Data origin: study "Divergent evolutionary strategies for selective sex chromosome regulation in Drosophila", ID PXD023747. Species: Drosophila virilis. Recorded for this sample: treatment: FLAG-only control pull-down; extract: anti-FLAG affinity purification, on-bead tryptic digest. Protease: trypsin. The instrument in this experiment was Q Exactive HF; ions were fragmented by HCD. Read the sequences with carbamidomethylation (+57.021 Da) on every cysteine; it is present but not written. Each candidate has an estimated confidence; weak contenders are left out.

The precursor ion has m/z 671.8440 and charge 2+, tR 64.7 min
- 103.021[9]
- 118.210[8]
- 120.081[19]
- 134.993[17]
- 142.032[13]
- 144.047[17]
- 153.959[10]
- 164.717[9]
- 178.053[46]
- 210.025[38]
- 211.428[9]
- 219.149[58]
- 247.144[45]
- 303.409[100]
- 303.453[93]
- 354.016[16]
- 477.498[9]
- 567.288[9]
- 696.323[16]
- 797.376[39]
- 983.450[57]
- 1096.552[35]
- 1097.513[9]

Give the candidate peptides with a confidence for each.
FVIWTESAFSR
Match probability: 99%

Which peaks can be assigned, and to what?
120.081 [immonium F] | 219.149 [a2] | 247.144 [b2] | 567.288 [y5] | 696.323 [y6] | 797.376 [y7] | 983.450 [y8] | 1096.552 [y9]